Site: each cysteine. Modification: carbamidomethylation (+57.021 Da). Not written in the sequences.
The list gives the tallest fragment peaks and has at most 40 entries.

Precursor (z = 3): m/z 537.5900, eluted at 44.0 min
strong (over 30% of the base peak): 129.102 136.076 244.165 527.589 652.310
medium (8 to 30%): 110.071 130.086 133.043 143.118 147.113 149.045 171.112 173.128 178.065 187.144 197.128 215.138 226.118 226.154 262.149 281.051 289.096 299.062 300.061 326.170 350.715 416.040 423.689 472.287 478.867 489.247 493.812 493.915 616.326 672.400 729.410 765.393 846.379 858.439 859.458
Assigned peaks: y1-H2O at 129.102; y1-NH3 at 130.086; a1 at 133.043; Y immonium at 136.076; y1 at 147.113; y2-H2O at 226.154; y2 at 244.165; b2 at 289.096; b7++ at 423.689; y4 at 489.247; y5 at 652.310; y6 at 765.393; b7 at 846.379
Putative peptide: CQDKVSQLYMNPK
Match probability: 0.99
Chemical formula: C68H111N19O22S2; Calculated monoisotopic mass: 1609.7592 Da; Error: -6.9 ppm; Intensity explained: 50%; Bond coverage: 6 of 12; From protein: Glycogen phosphorylase, liver form (PYGL, P06737); Species: Homo sapiens; Measured neutral mass: 1609.748 Da

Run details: Taxon: Homo sapiens. The study asks which proteins released by acute myeloid leukemia blasts, either as soluble secreted factors or in extracellular vesicles such as exosomes, might mediate apoptosis resistance as measured by the Anti-Apoptotic Index. This part holds 10 runs in two series (A and B, five each). Conditions of this sample: clinical group: acute myeloid leukemia; method: Q Exactive LC-MS/MS. The protein sample was treated with trypsin for digestion. Note that fragmentation was by HCD.